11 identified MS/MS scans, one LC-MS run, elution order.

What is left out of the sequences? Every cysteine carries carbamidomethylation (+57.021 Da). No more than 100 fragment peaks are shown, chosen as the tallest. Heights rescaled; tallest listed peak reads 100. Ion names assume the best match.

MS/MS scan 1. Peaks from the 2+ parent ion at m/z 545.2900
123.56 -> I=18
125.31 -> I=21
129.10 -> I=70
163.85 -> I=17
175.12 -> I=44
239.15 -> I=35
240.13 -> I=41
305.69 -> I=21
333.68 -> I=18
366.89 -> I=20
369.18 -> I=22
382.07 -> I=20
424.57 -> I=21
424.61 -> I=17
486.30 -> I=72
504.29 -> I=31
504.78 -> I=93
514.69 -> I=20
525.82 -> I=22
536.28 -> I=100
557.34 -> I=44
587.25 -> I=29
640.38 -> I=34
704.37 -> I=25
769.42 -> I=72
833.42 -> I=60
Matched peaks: 175.12 is y1, 486.30 is y4, 557.34 is y5, 704.37 is y6, 833.42 is y7, 640.38 is y6-64, 769.42 is y7-64, 239.15 is b2-18, 240.13 is b2-17, 369.18 is b3-17, 587.25 is b5-17, 536.28 is precursor-18^2
ID: QKEM[Oxidation]APITR
Assignment confidence: 99%
Modified residues: oxidation on M4; Formula: C45H80N14O15S; Monoisotopic mass: 1088.5648 Da; Matched intensity: 58%

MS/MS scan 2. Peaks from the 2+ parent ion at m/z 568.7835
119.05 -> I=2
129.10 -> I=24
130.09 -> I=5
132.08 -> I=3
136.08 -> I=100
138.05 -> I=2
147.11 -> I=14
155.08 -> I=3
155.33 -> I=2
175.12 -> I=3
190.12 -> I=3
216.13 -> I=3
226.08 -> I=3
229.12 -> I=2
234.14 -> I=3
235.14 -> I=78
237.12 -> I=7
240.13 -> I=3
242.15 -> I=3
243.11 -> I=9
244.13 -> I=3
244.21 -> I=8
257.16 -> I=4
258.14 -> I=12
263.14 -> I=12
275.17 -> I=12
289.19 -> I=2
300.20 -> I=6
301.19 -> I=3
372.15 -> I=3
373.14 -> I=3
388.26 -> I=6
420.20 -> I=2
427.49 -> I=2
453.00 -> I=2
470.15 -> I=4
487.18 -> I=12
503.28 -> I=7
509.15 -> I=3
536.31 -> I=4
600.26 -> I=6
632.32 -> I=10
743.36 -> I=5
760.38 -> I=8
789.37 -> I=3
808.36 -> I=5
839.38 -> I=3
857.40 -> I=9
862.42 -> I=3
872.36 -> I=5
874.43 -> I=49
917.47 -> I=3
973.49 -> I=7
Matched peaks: 147.11 is y1, 275.17 is y2, 388.26 is y3, 503.28 is y4, 632.32 is y5, 760.38 is y6, 874.43 is y7, 973.49 is y8, 263.14 is b2, 129.10 is y1-18, 130.09 is y1-17, 257.16 is y2-18, 258.14 is y2-17, 743.36 is y6-17, 857.40 is y7-17, 235.14 is a2, 229.12 is int(DI), 242.15 is int(IQ), 243.11 is int(NQ), 372.15 is int(NQE), 373.14 is int(QED), 487.18 is int(NQED), 136.08 is imm(Y)
ID: YVNQEDIQK
Assignment confidence: 99%
Modified residues: none; Formula: C49H77N13O18; Monoisotopic mass: 1135.5510 Da; Matched intensity: 79%

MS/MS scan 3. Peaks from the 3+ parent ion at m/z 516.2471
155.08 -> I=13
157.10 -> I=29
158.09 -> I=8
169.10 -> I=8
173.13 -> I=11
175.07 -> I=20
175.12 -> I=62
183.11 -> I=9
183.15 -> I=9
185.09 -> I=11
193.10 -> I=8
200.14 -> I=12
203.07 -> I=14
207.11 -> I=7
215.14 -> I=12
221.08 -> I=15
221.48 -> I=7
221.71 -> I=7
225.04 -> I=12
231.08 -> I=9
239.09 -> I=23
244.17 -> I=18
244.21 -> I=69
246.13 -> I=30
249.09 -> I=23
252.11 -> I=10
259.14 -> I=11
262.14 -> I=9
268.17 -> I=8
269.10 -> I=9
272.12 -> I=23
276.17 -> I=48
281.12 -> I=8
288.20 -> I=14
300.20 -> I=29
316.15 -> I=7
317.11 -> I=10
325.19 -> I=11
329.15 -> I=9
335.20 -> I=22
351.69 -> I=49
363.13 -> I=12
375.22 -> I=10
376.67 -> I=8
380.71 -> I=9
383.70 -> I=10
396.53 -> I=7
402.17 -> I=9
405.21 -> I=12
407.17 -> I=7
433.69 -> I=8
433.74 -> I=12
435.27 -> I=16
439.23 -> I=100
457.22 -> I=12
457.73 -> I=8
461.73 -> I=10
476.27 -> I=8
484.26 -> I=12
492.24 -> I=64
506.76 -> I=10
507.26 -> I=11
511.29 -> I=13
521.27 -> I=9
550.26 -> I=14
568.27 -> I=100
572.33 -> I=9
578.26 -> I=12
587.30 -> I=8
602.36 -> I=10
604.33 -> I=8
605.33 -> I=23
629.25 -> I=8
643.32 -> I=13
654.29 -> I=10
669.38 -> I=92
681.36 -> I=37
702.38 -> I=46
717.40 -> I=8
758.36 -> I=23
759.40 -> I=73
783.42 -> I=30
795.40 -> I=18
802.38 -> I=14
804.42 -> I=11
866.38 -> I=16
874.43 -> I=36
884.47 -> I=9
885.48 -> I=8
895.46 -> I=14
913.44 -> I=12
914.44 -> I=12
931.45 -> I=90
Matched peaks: 175.12 is y1, 276.17 is y2, 439.23 is y3, 568.27 is y4, 681.36 is y5, 795.40 is y6, 376.67 is b6^2, 866.38 is b7, 433.69 is b7^2, 158.09 is y1-17, 259.14 is y2-17, 550.26 is y4-18, 802.38 is b7-64
ID: VKEM[Oxidation]M[Oxidation]TNIEYTR
Assignment confidence: 99%
Modified residues: oxidation on M4 and oxidation on M5; Formula: C64H107N17O23S2; Monoisotopic mass: 1545.7167 Da; Matched intensity: 24%
Likely also present: M[Oxidation]TNPHFIR, charge 2, m/z 516.26; its peaks: 249.09 is b2, 288.20 is y2, 363.13 is b3, 435.27 is y3, 572.33 is y4, 669.38 is y5, 783.42 is y6

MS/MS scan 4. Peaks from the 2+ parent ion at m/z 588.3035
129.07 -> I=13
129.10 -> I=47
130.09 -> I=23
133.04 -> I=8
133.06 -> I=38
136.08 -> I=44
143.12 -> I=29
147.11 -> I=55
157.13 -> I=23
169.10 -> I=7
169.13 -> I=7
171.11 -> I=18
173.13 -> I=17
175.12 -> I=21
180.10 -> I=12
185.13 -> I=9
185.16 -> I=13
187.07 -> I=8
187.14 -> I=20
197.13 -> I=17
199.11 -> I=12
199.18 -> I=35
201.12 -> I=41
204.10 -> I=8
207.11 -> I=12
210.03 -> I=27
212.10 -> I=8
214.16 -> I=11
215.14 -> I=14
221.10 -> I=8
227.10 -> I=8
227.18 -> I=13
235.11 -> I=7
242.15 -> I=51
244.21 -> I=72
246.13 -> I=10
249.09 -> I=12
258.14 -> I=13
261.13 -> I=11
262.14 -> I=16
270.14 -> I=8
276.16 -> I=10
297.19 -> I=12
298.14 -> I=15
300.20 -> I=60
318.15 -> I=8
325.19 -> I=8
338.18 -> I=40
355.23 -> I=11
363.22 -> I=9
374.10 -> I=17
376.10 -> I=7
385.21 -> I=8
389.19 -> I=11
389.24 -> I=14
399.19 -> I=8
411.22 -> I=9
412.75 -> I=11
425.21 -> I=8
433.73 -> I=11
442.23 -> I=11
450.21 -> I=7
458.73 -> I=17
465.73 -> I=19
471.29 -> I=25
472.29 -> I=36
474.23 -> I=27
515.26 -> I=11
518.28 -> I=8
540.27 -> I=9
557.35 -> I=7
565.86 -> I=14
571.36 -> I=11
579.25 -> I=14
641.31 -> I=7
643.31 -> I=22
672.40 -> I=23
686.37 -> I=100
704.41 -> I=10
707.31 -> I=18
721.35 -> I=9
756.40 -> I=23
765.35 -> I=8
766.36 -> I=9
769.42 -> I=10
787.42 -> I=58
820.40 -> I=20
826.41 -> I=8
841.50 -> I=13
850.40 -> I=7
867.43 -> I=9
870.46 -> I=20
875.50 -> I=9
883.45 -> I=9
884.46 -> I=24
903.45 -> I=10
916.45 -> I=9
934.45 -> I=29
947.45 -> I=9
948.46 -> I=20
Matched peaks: 147.11 is y1, 276.16 is y2, 389.24 is y3, 518.28 is y4, 686.37 is y6, 787.42 is y7, 934.45 is y8, 129.07 is b2, 242.15 is b3, 389.19 is b4, 129.10 is y1-18, 130.09 is y1-17, 258.14 is y2-18, 385.21 is y7-18^2, 870.46 is y8-64, 916.45 is y8-18, 458.73 is y8-18^2, 325.19 is b4-64, 214.16 is a3, 270.14 is int(TPA), 298.14 is int(PAE), 318.15 is int(GLM[Oxidation]), 399.19 is int(TPAE), 411.22 is int(PAEI), 540.27 is int(PAEIE)
ID: AGLM[Oxidation]TPAEIEK
Assignment confidence: 99%
Modified residues: oxidation on M4; Formula: C50H86N12O18S; Monoisotopic mass: 1174.5904 Da; Matched intensity: 31%

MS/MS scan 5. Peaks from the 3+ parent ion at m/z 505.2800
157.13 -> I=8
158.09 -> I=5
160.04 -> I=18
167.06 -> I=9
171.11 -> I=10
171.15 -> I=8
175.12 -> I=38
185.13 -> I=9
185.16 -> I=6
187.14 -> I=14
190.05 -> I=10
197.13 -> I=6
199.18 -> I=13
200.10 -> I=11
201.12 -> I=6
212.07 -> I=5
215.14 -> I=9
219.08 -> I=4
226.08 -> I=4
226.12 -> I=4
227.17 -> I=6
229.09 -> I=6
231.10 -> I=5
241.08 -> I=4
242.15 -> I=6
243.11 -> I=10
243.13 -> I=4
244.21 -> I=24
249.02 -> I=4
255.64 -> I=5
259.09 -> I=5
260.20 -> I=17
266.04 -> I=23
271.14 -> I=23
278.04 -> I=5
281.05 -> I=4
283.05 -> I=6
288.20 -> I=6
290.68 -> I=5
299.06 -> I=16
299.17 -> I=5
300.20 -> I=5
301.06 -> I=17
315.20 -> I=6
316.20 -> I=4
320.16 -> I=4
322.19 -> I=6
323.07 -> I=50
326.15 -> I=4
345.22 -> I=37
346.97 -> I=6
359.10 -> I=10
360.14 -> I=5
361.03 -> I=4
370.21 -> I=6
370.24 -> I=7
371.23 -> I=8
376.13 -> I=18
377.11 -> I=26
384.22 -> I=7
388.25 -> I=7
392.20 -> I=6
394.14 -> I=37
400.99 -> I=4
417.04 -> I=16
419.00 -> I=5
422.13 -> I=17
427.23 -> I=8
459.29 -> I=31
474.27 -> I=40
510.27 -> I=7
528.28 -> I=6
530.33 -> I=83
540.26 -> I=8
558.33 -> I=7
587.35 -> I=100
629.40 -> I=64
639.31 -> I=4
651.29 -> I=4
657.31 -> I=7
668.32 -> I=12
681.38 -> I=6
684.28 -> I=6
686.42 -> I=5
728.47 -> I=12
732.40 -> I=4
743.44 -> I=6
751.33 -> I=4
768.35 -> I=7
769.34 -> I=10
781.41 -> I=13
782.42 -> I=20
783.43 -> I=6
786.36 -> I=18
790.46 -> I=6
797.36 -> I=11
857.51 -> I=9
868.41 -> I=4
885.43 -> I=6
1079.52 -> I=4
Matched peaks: 260.20 is y2, 388.25 is y3, 459.29 is y4, 530.33 is y5, 629.40 is y6, 315.20 is y6^2, 728.47 is y7, 857.51 is y8, 185.13 is b2, 299.17 is b3, 427.23 is b4, 528.28 is b5, 657.31 is b6, 786.36 is b7, 885.43 is b8, 370.24 is y3-18, 371.23 is y3-17, 510.27 is b5-18, 639.31 is b6-18, 768.35 is b7-18, 769.34 is b7-17, 868.41 is b8-17, 157.13 is a2, 242.15 is int(VAA), 271.14 is int(AAQ), 360.14 is int(TEE), 384.22 is int(AAQL)
ID: IANQTEEVVAAQLK
Assignment confidence: 99%
Modified residues: none; Formula: C65H112N18O23; Monoisotopic mass: 1512.8148 Da; Matched intensity: 31%

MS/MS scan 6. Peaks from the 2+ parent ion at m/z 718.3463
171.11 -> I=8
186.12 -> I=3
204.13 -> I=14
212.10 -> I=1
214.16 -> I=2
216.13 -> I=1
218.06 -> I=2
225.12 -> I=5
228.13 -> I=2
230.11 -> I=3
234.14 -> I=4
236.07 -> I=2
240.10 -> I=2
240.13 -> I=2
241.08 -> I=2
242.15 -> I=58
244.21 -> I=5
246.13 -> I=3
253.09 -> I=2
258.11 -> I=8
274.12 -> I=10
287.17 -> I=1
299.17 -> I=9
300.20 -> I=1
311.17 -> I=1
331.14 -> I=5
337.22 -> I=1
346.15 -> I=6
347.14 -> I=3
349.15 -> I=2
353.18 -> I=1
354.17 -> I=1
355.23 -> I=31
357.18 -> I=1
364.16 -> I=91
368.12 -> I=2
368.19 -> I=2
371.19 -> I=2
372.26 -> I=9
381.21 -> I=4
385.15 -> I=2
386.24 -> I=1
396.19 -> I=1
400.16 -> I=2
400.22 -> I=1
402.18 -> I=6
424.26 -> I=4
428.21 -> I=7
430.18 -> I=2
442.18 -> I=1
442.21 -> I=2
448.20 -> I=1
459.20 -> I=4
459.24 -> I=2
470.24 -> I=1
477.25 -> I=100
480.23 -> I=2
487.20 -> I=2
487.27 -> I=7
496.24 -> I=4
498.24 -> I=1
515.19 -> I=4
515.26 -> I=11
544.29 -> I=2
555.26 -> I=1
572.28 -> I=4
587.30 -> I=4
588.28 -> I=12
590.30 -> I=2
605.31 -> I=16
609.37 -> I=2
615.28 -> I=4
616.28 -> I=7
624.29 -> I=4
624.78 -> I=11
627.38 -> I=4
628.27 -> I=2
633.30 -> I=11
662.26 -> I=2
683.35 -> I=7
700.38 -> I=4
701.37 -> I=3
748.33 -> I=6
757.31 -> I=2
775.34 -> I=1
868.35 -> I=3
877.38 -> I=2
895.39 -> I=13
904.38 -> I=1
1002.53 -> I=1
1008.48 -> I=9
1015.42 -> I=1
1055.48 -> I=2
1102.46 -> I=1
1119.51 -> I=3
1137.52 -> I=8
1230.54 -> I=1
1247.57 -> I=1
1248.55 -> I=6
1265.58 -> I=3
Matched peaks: 234.14 is y2, 381.21 is y3, 496.24 is y4, 633.30 is y5, 748.33 is y6, 895.39 is y7, 448.20 is y7^2, 1008.48 is y8, 1137.52 is y9, 1265.58 is y10, 171.11 is b2, 299.17 is b3, 428.21 is b4, 1055.48 is b9, 216.13 is y2-18, 615.28 is y5-18, 616.28 is y5-17, 877.38 is y7-18, 1119.51 is y9-18, 1247.57 is y10-18, 1248.55 is y10-17, 624.29 is y10-18^2, 624.78 is y10-17^2, 400.22 is a4
ID: AVQEIFDHDFSK
Assignment confidence: 99%
Modified residues: none; Formula: C65H94N16O21; Monoisotopic mass: 1434.6779 Da; Matched intensity: 20%

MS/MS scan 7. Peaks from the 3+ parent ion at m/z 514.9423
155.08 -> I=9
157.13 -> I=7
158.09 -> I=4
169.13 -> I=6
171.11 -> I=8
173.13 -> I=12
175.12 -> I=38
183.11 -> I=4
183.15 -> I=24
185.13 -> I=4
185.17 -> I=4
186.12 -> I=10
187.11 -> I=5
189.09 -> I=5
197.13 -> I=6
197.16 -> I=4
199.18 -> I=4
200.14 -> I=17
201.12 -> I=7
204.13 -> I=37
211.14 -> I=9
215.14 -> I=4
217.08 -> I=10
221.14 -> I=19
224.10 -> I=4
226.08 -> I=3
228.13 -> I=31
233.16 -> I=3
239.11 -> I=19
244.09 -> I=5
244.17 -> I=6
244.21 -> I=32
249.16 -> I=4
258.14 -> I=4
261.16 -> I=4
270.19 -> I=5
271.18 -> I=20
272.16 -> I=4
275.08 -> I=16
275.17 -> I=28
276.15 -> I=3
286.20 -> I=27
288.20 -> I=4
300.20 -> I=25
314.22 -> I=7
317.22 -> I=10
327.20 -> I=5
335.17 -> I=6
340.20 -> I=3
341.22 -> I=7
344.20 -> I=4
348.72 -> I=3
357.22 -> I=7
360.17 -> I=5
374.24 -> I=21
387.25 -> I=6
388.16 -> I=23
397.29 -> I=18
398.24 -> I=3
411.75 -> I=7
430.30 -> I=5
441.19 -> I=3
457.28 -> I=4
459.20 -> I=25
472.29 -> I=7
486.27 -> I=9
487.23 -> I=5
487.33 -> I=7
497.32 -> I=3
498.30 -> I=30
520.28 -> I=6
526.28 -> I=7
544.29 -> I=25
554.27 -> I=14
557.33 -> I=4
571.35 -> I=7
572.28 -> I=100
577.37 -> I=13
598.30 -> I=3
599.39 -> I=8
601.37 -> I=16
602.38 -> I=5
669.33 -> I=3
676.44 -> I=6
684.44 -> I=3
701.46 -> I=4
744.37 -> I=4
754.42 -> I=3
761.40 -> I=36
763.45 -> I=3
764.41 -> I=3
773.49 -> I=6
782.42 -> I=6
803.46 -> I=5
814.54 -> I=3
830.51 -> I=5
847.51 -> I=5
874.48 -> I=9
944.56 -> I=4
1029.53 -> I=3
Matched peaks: 204.13 is y2, 275.17 is y3, 374.24 is y4, 487.33 is y5, 244.17 is y5^2, 601.37 is y6, 761.40 is y7, 874.48 is y8, 486.27 is y9^2, 239.11 is b2, 459.20 is b4, 572.28 is b5, 669.33 is b6, 335.17 is b6^2, 782.42 is b7, 186.12 is y2-18, 187.11 is y2-17, 258.14 is y3-17, 744.37 is y7-17, 441.19 is b4-18, 554.27 is b5-18, 764.41 is b7-18, 544.29 is a5, 754.42 is a7, 228.13 is int(VAG), 327.20 is int(NIV), 341.22 is int(IVAG), 388.16 is int(ICN), 398.24 is int(NIVA), 487.23 is int(CNIV), 598.30 is int(PICNI)
ID: HTYGLPICNIVAGK
Assignment confidence: 99%
Modified residues: only the fixed ones; Formula: C69H111N19O19S; Monoisotopic mass: 1541.8024 Da; Matched intensity: 45%

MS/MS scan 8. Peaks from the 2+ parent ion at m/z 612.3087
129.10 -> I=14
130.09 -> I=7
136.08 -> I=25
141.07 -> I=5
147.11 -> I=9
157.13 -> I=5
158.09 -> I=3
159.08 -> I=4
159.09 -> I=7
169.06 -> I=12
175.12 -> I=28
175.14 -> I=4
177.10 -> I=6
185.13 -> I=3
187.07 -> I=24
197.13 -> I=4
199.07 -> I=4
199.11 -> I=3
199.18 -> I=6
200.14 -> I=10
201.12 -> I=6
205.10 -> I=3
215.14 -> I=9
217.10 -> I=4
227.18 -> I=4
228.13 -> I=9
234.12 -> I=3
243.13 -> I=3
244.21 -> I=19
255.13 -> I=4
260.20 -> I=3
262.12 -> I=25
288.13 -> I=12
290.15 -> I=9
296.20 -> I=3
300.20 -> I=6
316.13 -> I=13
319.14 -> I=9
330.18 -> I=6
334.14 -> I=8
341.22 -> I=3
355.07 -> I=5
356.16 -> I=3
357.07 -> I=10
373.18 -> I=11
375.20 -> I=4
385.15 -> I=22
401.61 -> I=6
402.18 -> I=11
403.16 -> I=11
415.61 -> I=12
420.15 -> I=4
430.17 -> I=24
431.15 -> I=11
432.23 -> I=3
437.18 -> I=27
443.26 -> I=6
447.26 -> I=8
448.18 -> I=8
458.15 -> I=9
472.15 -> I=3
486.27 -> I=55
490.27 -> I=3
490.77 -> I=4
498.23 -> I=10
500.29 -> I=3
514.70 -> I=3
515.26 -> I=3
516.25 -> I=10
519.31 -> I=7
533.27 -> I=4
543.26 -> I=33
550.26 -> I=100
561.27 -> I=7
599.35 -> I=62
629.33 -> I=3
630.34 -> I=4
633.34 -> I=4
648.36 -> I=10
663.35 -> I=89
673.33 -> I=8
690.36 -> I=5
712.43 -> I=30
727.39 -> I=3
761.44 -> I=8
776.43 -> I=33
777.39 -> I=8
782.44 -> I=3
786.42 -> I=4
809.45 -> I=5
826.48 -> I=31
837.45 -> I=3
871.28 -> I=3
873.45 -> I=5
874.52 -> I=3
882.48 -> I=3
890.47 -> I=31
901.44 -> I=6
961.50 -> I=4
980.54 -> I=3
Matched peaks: 175.12 is y1, 290.15 is y2, 437.18 is y3, 550.26 is y4, 663.35 is y5, 776.43 is y6, 890.47 is y7, 187.07 is b2, 334.14 is b3, 448.18 is b4, 561.27 is b5, 158.09 is y1-17, 373.18 is y3-64, 420.15 is y3-17, 486.27 is y4-64, 599.35 is y5-64, 712.43 is y6-64, 826.48 is y7-64, 873.45 is y7-17, 169.06 is b2-18, 316.13 is b3-18, 430.17 is b4-18, 431.15 is b4-17, 543.26 is b5-18, 159.08 is a2, 533.27 is a5, 177.10 is int(GF-28), 199.18 is int(LI-28), 200.14 is int(NL-28), 205.10 is int(GF), 227.18 is int(LI), 228.13 is int(NL), 234.12 is int(FN-28), 262.12 is int(FN), 319.14 is int(GFN), 341.22 is int(NLI), 375.20 is int(FNL), 432.23 is int(GFNL)
ID: EGFNLIIM[Oxidation]DR
Assignment confidence: 99%
Modified residues: oxidation on M8; Formula: C53H86N14O17S; Monoisotopic mass: 1222.6016 Da; Matched intensity: 65%
Likely also present: IKELQDYALLEGTTLK, charge 3, m/z 612.34; its peaks: 147.11 is y1, 260.20 is y2, 519.31 is y5, 648.36 is y6, 727.39 is b6, 761.44 is y7, 874.52 is y8, 961.50 is b8

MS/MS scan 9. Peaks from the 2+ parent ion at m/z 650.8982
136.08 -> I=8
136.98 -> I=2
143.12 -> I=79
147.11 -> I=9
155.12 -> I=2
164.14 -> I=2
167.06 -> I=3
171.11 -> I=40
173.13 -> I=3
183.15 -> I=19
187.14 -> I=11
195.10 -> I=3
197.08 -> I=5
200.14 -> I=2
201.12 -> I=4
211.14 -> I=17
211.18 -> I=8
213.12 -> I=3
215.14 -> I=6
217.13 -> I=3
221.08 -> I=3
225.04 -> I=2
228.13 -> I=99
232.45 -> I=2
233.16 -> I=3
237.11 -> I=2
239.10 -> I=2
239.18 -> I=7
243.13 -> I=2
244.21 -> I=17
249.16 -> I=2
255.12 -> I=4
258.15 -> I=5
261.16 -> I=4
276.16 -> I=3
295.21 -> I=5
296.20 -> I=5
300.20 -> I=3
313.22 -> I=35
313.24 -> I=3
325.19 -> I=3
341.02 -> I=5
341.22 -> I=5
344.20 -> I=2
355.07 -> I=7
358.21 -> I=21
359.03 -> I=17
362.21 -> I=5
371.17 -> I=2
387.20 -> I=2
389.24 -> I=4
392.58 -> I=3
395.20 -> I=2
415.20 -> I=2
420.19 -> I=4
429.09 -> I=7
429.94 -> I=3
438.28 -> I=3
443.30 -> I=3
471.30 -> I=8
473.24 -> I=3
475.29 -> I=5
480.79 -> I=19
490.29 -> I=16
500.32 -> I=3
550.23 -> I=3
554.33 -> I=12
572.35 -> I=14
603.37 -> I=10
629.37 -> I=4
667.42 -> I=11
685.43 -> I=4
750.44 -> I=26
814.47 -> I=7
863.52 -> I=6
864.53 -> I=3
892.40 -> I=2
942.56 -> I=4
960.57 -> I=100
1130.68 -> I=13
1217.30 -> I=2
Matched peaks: 147.11 is y1, 276.16 is y2, 389.24 is y3, 490.29 is y4, 603.37 is y5, 750.44 is y6, 863.52 is y7, 960.57 is y8, 480.79 is y8^2, 1130.68 is y10, 171.11 is b2, 228.13 is b3, 341.22 is b4, 438.28 is b5, 258.15 is y2-18, 942.56 is y8-18, 143.12 is a2, 200.14 is a3, 313.22 is a4, 183.15 is int(LP-28), 187.14 is int(LT-28), 211.14 is int(LP), 215.14 is int(LT), 233.16 is int(IF-28), 243.13 is int(LE), 261.16 is int(IF), 344.20 is int(FLT-18), 358.21 is int(PIF), 362.21 is int(FLT), 471.30 is int(LPIF), 475.29 is int(IFLT), 572.35 is int(PIFLT), 685.43 is int(PIFLTL)
ID: GIGLPIFLTLEK
Assignment confidence: 99%
Modified residues: none; Formula: C63H105N13O16; Monoisotopic mass: 1299.7802 Da; Matched intensity: 74%

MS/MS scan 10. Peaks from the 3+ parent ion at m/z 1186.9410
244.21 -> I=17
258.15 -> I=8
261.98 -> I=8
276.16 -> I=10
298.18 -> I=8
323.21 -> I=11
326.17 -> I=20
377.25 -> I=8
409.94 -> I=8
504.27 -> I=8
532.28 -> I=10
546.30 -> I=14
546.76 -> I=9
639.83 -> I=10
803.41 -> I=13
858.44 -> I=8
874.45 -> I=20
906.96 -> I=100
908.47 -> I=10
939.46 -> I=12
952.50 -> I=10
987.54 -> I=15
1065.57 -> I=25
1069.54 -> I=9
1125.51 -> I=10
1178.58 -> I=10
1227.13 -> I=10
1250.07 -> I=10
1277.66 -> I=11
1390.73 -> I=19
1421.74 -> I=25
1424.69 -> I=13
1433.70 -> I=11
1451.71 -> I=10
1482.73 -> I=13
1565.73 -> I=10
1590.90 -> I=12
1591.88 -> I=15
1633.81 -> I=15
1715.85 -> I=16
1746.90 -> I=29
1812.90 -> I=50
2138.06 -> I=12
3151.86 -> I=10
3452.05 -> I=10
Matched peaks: 276.16 is y2, 504.27 is y4, 803.41 is y7, 874.45 is y8, 987.54 is y9, 1715.85 is y15, 858.44 is y15^2, 1812.90 is y16, 906.96 is y16^2, 2138.06 is y19, 1069.54 is y19^2, 1421.74 is b13, 1633.81 is b15, 1746.90 is b16, 258.15 is y2-18, 323.21 is int(PPK), 326.17 is int(LPD)
ID: VEQPPKPSPSFNLPDLPPETCQLIADLADIEK
Assignment confidence: 90%
Modified residues: only the fixed ones; Formula: C159H252N38O52S; Monoisotopic mass: 3557.7964 Da; Matched intensity: 53%

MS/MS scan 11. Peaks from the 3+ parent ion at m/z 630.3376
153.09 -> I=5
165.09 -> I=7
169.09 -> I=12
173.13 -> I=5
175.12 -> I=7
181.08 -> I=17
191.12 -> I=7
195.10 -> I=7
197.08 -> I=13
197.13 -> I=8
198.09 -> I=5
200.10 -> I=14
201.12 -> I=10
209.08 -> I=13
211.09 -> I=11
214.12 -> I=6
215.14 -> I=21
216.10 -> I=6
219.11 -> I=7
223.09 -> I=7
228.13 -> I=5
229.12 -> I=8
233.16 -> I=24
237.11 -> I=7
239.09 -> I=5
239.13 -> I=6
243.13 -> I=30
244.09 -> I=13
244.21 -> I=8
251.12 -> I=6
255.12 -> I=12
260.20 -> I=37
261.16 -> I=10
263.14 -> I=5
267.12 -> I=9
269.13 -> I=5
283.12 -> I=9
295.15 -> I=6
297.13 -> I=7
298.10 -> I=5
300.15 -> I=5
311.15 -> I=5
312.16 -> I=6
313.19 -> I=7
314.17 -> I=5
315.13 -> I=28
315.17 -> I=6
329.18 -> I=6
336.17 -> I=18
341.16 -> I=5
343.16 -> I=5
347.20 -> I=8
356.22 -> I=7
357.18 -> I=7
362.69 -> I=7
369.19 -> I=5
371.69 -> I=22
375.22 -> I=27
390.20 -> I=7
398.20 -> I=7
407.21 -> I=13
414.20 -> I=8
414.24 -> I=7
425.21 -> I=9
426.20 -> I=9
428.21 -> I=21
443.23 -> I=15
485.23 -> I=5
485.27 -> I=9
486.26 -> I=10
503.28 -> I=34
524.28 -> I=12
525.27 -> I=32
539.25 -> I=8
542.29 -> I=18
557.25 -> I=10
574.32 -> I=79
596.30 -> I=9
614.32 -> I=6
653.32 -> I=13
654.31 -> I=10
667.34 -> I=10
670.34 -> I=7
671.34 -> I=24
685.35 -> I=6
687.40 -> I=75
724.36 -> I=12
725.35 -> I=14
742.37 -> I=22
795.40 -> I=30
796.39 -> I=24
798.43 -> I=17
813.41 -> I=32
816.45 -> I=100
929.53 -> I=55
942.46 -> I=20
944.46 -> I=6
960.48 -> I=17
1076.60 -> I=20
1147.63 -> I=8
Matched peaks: 260.20 is y2, 375.22 is y3, 503.28 is y4, 574.32 is y5, 687.40 is y6, 816.45 is y7, 929.53 is y8, 1076.60 is y9, 1147.63 is y10, 216.10 is b2, 329.18 is b3, 443.23 is b4, 542.29 is b5, 671.34 is b6, 742.37 is b7, 813.41 is b8, 960.48 is b9, 485.27 is y4-18, 486.26 is y4-17, 798.43 is y7-18, 198.09 is b2-18, 312.16 is b3-17, 425.21 is b4-18, 426.20 is b4-17, 524.28 is b5-18, 525.27 is b5-17, 653.32 is b6-18, 654.31 is b6-17, 724.36 is b7-18, 725.35 is b7-17, 795.40 is b8-18, 796.39 is b8-17, 942.46 is b9-18, 173.13 is int(SI-28), 191.12 is int(AF-28), 200.10 is int(AQ), 201.12 is int(SI), 214.12 is int(NV), 215.14 is int(LE-28), 219.11 is int(AF), 228.13 is int(IN), 229.12 is int(VE), 233.16 is int(FL-28), 243.13 is int(LE), 244.09 is int(QD), 261.16 is int(FL), 300.15 is int(VEA), 313.19 is int(LAQ), 314.17 is int(ELA), 315.13 is int(AQD), 315.17 is int(SIN), 343.16 is int(NVE), 356.22 is int(LEL), 357.18 is int(QDI), 390.20 is int(FLE), 414.20 is int(NVEA), 414.24 is int(SINV), 428.21 is int(LAQD)
ID: QSINVEAAFLELAQDIK
Assignment confidence: 99%
Modified residues: none; Formula: C84H137N21O28; Monoisotopic mass: 1887.9942 Da; Matched intensity: 75%

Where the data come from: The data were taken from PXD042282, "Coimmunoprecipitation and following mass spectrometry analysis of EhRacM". The sample was sourced from Entamoeba histolytica HM-1:IMSS. The study asks which proteins bind the Rho small GTPase EhRacM, a negative regulator of macropinocytosis in Entamoeba histolytica. HA-tagged EhRacM and an empty HA vector (mock) were expressed in trophozoites, crosslinked, and immunoprecipitated with anti-HA. Three independent co-IP pairs were analysed by shotgun proteomics. The sample: strain: HM-1:IMSS; material: trophozoites; genotype: HA-EhRacM overexpression; treatment: DSP crosslinking; medium: BIS medium; extract: anti-HA co-immunoprecipitation eluate. For digestion, trypsin was used. Acquired on Orbitrap Fusion Lumos.